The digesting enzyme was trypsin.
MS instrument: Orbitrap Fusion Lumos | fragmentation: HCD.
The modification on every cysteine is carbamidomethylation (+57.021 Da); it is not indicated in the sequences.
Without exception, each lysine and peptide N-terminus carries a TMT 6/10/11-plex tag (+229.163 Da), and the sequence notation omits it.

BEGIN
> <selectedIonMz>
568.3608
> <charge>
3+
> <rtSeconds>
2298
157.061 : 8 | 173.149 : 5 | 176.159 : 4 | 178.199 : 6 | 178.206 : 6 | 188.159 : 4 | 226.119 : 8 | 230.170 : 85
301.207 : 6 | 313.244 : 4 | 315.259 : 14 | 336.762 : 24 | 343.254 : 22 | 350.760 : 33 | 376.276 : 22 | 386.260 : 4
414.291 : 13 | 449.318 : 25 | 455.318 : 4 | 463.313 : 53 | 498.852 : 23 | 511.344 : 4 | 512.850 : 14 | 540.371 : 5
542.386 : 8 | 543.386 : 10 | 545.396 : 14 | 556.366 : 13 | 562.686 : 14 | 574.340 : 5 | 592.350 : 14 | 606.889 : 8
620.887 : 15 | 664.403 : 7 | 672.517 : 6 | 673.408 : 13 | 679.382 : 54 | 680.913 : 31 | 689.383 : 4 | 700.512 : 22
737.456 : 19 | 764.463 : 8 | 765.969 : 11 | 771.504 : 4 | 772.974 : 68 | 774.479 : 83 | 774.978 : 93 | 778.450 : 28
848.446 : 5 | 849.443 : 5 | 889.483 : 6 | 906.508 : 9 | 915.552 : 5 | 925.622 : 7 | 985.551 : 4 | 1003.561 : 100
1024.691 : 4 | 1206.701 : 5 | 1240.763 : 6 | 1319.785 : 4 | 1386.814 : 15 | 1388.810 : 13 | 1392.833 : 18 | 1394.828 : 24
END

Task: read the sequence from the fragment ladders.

Taking the precursor at m/z 568.3608 with its charge of 3+, we get a neutral mass of 1702.061 Da.

y series, C-terminal end first, starting from the mass of water plus a proton (19.018):
y1 376.276: +357.258 = K(+229.16)
y2 463.313: +87.037 = S
y3 592.350: +129.037 = E
y4 679.382: +87.032 = S
y5 778.450: +99.068 = V
y6 906.508: +128.058 = Q
y7 1003.561: +97.053 = P
Last y -> MH+ (whole peptide): 699.51 = maybe K(+229.16) + L/I, after taking off the terminal +229.16; order not shown

b series, N-terminal end first, starting from the mass of a proton (1.007):
b1 343.254: +342.247 = L/I with the terminal +229.16
b2 700.512: +357.258 = K(+229.16)
b4 925.622: +225.110 = maybe P + Q; order not shown
b5 1024.691: +99.069 = V
b7 1240.763: +216.072 = maybe D + T, or E + S; order not shown
From the end of the b ladder to the whole peptide (MH+, less water): 444.29 = maybe K(+229.16) + S; order not shown

We match the spectrum to LKPQVSESK, calculated mass 1702.060 Da. The masses do not tell L from I, so that choice is not read from the ladders.

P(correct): 99%
Peak labels: y1+ +K 376.276 | y2+ +S 463.313 | y3+ +E 592.350 | y4+ +S 679.382 | y5+ +V 778.450 | y6+ +Q 906.508 | y7+ +P 1003.561 | y8++ +K 680.913 | b1+ +L 343.254 | b2+ +K 700.512 | b2++ 350.760 | b4+ +PQ 925.622 | b5+ +V 1024.691 | b5++ 512.850 | b6++ +S 556.366 | b7+ +E 1240.763 | b7++ 620.887 | b8++ +S 664.403 | y3-H2O+ 574.340 | y6-NH3+ 889.483 | y7-H2O+ 985.551 | a1+ 315.259 | a2+ 672.517 | p-NH3+++ 562.686 | internal-PQ 226.119 | internal-KP 455.318 | intact tag 230.170